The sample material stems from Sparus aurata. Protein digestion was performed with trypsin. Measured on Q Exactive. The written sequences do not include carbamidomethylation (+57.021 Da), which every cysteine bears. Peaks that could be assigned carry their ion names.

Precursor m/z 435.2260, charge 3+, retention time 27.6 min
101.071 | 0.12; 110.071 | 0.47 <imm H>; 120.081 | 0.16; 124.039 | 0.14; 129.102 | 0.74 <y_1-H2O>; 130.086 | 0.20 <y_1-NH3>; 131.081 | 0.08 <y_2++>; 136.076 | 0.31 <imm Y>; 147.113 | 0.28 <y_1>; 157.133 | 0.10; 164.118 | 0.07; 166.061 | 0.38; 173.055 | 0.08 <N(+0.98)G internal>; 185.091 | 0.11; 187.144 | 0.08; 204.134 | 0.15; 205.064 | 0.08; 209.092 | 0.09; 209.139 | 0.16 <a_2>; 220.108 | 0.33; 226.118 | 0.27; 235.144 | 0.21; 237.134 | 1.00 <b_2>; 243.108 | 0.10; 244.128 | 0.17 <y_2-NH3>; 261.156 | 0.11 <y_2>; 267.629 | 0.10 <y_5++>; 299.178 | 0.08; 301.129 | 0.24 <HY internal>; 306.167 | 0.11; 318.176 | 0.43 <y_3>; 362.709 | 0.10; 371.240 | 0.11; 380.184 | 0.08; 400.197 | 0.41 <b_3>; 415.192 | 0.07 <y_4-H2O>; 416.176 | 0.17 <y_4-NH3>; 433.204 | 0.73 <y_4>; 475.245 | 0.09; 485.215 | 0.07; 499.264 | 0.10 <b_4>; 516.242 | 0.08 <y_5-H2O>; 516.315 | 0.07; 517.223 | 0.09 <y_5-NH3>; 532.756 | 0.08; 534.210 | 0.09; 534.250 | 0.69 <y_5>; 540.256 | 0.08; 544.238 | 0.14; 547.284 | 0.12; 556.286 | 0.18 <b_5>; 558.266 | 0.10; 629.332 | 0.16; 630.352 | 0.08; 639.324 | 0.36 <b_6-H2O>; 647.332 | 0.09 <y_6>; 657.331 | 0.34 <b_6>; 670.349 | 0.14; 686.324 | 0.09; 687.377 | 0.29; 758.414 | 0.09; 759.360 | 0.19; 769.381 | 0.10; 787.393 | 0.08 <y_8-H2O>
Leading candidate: VHYVGTLTN(+0.98)GNK (0.98)
Modifications: deamidation on N9; Formula: C57H90N16O19; Calculated mass: 1302.6568 Da; Precursor mass error: -0.5 ppm; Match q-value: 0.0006; Source protein: peptidylprolyl isomerase (LOC115572251, A0A671TUY9); Location: 25-36; Neutral mass: 1302.656 Da; Order not shown by the fragments: V1-H2